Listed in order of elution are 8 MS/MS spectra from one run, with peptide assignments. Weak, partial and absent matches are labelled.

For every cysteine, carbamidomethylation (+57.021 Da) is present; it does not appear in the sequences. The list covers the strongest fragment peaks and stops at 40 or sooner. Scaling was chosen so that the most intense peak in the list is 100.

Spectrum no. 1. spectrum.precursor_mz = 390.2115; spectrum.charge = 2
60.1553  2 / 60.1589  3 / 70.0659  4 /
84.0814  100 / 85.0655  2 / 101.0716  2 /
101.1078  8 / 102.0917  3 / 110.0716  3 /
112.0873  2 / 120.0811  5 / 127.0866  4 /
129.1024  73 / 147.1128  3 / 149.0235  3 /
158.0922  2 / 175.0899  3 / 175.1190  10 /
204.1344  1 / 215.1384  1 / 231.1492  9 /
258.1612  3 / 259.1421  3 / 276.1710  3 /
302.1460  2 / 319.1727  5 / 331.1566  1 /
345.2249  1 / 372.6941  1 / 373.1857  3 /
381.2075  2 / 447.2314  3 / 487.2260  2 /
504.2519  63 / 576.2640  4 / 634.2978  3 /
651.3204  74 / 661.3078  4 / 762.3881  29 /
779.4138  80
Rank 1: KFGQGSR [0.95]
Share of listed intensity explained: 70% | Backbone bonds with an ion: 5 of 6 | Observed mass: 778.408 Da | Order taken from the database: G5-S6
Marked peaks:
84.0814 imm. K-NH3
779.4138 parent
651.3204 y6
504.2519 y5
175.1190 y1
101.1078 a1
120.0811 imm. F
319.1727 y3
447.2314 y4
276.1710 b2
258.1612 b2-H2O
634.2978 y6-NH3
259.1421 b2-NH3
487.2260 y5-NH3
158.0922 y1-NH3
302.1460 y3-NH3
101.0716 imm. Q
112.0873 imm. R-NH3
381.2075 parent-H2O^2

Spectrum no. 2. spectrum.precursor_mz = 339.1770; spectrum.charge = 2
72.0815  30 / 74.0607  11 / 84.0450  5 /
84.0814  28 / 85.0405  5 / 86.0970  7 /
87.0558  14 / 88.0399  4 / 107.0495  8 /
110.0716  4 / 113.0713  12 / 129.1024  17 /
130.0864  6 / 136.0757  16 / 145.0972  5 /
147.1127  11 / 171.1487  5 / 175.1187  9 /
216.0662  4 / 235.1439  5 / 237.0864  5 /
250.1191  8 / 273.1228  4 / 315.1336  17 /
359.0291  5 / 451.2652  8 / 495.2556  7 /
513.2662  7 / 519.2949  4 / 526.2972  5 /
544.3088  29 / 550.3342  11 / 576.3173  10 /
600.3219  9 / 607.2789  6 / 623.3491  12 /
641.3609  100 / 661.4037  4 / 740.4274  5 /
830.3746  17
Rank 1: DGSLSAK [0.30]
Observed mass: 676.339 Da
Marked peaks:
544.3088 y6-H2O
84.0814 imm. K-NH3
129.1024 y1-H2O
147.1127 y1
86.0970 imm. L/I
130.0864 y1-NH3
88.0399 a1

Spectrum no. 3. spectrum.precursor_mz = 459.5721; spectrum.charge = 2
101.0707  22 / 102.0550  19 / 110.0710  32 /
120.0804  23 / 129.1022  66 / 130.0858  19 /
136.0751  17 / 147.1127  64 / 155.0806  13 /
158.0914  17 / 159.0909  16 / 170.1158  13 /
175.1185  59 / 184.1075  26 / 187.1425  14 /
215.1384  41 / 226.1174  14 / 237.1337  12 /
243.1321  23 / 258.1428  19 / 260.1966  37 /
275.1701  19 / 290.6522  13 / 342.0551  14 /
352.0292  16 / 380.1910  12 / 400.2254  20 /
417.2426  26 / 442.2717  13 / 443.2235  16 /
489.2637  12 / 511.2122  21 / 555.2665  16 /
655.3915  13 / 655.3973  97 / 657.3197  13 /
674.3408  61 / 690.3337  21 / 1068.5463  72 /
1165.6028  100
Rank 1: no reliable match
Observed mass: 917.130 Da

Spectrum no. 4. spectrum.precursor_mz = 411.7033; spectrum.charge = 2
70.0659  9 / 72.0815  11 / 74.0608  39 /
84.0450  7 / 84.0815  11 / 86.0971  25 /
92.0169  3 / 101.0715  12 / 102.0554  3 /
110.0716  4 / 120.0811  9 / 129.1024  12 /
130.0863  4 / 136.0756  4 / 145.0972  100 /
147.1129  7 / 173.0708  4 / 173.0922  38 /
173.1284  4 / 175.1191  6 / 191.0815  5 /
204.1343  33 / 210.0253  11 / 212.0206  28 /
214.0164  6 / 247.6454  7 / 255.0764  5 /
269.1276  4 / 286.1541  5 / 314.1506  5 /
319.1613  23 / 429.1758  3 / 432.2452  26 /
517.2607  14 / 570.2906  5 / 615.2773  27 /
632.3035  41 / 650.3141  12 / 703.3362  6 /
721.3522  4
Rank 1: no peptide assigned
Observed mass: 821.392 Da

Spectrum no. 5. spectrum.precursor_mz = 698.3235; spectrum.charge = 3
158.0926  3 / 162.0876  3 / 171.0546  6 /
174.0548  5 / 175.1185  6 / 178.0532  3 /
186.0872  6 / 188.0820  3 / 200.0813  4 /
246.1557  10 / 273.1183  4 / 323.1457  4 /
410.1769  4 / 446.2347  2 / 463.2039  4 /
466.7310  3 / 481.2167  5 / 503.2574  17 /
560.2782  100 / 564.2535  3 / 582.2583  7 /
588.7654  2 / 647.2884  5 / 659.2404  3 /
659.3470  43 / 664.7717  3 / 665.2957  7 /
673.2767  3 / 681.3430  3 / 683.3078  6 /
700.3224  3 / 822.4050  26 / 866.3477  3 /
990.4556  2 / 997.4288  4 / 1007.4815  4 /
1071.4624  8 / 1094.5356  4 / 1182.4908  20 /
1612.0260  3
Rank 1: no reliable match
Observed mass: 2091.949 Da

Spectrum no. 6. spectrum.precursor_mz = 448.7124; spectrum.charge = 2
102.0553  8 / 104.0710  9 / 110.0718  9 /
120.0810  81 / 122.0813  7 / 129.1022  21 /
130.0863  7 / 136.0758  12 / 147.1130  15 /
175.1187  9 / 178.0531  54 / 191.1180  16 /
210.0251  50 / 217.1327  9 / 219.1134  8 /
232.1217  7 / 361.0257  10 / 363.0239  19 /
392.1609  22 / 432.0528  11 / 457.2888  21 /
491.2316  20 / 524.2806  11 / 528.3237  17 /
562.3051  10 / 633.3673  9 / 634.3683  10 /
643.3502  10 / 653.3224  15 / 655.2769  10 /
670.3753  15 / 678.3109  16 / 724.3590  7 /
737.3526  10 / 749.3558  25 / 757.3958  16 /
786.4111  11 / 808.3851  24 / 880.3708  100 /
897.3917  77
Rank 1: FAECLEK [0.55]
Observed mass: 895.410 Da
Marked peaks:
120.0810 imm. F
749.3558 y6
129.1022 y1-H2O
678.3109 y5
191.1180 a2
147.1130 y1
102.0553 imm. E
219.1134 b2
130.0863 y1-NH3

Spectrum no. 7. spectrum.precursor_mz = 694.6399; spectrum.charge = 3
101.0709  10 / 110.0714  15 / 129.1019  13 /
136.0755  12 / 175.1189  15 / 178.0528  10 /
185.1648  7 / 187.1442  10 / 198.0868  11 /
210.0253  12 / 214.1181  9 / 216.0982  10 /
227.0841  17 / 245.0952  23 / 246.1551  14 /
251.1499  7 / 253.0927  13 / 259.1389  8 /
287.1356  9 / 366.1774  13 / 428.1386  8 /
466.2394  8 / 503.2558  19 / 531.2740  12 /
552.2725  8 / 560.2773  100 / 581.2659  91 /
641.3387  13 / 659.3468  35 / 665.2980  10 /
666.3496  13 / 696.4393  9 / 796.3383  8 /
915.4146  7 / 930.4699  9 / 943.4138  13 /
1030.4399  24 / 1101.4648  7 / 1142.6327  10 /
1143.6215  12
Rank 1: unidentified
Observed mass: 2080.898 Da

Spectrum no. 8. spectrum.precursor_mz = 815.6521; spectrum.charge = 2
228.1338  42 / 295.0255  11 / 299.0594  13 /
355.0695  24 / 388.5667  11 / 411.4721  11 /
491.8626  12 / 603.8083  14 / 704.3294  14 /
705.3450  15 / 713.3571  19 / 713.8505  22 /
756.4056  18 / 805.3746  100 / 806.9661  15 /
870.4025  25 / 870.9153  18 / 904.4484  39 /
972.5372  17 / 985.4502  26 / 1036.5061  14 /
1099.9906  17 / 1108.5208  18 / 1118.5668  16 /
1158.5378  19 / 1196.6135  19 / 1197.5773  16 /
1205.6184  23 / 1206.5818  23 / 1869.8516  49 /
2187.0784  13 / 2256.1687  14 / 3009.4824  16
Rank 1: none found
Observed mass: 1629.290 Da

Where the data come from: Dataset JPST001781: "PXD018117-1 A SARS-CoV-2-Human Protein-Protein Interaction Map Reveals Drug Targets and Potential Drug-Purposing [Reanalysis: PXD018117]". Affinity-purification mass spectrometry was used to map physical interactions between 26 SARS-CoV-2 proteins, used as baits, and human host proteins in cultured human cells, to find druggable host factors. Tagged SARS-CoV-2 proteins expressed in human cells, affinity purified with interacting host proteins, digested and analysed by LC-MS/MS on a Q Exactive Plus; results processed with MaxQuant. Peptides were produced with trypsin as the protease. Measured on Q Exactive Plus.